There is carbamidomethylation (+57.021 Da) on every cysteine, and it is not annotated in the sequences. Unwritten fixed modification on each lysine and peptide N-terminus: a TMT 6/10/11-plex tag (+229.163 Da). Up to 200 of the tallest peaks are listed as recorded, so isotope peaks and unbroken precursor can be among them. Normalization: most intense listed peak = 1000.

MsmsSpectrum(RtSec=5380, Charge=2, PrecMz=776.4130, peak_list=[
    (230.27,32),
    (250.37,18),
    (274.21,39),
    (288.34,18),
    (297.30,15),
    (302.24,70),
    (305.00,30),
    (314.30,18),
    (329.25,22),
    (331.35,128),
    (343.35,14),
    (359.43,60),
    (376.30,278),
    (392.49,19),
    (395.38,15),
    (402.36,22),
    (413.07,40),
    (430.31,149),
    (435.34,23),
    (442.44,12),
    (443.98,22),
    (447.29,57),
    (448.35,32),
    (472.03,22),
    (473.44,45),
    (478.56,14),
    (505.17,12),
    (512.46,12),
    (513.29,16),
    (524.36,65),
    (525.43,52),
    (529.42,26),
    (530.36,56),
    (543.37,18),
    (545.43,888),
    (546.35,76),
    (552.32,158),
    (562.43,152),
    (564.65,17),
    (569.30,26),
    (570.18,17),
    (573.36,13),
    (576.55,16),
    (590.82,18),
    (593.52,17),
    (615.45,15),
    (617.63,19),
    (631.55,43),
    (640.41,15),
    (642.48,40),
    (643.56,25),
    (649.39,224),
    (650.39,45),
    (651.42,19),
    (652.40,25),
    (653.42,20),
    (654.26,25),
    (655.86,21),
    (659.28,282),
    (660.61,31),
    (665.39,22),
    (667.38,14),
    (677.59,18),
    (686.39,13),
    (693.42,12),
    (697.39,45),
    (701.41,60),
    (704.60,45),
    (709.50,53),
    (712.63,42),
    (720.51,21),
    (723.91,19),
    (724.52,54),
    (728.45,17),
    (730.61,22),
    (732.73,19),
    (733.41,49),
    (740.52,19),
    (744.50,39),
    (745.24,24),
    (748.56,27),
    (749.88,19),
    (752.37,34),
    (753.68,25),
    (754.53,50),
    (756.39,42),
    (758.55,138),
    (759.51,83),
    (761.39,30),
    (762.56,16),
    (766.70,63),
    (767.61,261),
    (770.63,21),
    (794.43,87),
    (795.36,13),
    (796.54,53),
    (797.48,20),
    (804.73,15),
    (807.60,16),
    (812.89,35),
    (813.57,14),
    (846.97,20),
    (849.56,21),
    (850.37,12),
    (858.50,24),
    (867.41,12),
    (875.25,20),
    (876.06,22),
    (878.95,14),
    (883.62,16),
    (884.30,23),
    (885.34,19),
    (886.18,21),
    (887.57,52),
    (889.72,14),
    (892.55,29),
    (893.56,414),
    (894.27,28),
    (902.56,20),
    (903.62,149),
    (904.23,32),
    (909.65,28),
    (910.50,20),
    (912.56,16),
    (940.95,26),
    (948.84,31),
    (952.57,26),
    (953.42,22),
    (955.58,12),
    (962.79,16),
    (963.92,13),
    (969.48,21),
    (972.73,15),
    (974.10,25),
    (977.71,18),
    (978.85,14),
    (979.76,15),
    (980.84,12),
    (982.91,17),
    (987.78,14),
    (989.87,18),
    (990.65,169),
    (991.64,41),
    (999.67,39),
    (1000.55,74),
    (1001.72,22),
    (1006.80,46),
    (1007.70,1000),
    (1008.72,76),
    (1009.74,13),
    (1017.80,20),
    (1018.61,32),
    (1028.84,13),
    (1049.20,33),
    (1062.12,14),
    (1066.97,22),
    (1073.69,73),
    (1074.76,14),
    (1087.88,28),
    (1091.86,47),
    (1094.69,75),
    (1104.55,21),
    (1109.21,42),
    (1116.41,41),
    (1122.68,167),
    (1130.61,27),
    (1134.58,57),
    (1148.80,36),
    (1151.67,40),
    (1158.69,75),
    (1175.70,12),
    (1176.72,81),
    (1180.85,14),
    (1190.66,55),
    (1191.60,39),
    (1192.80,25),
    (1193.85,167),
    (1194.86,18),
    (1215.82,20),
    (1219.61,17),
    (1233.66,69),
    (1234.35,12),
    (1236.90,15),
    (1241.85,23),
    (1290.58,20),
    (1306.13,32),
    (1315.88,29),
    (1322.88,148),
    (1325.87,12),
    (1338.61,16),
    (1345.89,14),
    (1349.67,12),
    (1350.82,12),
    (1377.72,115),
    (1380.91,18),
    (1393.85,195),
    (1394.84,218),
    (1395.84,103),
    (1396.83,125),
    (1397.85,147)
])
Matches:
- EADNPFSWK	almost certain, 99%
Modifications: only the fixed ones | Monoisotopic mass: 1550.8135 Da | Error: -1.3 ppm | Taxon: Mus musculus | Observed mass: 1550.811 Da
Peak identities: 376.30: y1 | 562.43: y2 | 649.39: y3 | 796.54: y4 | 893.56: y5 | 1007.70: y6 | 1122.68: y7 | 1193.85: y8 | 430.31: b2 | 545.43: b3 | 659.28: b4 | 756.39: b5 | 903.62: b6 | 990.65: b7 | 1176.72: b8 | 1158.69: b8-H2O | 331.35: a1 | 402.36: a2 | 767.61: prec-H2O²⁺ | 546.35: b3 13C | 650.39: y3 13C | 797.48: y4 13C | 991.64: b7 13C | 1008.72: y6 13C | 1194.86: y8 13C

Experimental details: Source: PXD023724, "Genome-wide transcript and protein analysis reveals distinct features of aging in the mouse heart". The sample under study is from Mus musculus. Conditions of this sample: strain: Diversity Outbred; material: heart; mixed in run: 10 mice of ages 6, 12 and 18 months, both sexes. Proteolysis: trypsin. Fragment spectra were generated by CID and measured on Orbitrap Fusion. MS2 resolution: low (0.5 m/z tolerance).